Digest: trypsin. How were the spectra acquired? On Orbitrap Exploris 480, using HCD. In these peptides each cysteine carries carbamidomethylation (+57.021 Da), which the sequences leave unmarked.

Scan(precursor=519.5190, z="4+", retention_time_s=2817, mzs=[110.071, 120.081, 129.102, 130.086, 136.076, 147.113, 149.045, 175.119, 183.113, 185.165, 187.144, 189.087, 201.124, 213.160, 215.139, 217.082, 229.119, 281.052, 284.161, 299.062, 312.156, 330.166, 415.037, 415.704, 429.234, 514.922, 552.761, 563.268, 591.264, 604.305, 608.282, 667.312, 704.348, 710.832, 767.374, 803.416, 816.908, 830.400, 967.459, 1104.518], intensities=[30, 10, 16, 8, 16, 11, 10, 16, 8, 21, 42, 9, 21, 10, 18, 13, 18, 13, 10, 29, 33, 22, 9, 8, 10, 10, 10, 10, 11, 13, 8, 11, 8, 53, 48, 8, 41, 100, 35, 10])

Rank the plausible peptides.
IDTIVISTQHHPEATQER
Est. probability: 99%

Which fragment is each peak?
* 110.071 = imm. H
* 175.119 = y1
* 185.165 = internal-IV-CO
* 187.144 = internal-TI-CO
* 189.087 = internal-ST
* 201.124 = a2
* 213.160 = internal-IV
* 215.139 = internal-TI
* 217.082 = internal-DT
* 229.119 = b2
* 312.156 = b3-H2O
* 330.166 = b3
* 415.704 = y7 2+
* 429.234 = internal-DTIV
* 552.761 = y9 2+
* 604.305 = y5
* 608.282 = y10-NH3 2+
* 667.312 = y11 2+
* 710.832 = y12 2+
* 767.374 = y13 2+
* 816.908 = y14 2+
* 830.400 = y7
* 967.459 = y8
* 1104.518 = y9

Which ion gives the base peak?
At m/z 830.400 the ion is y7, which denotes the last 7 residues (PEATQER), charge 1+.

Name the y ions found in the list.
y1, y5, y7, y8, y9, y11, y12, y13 and y14.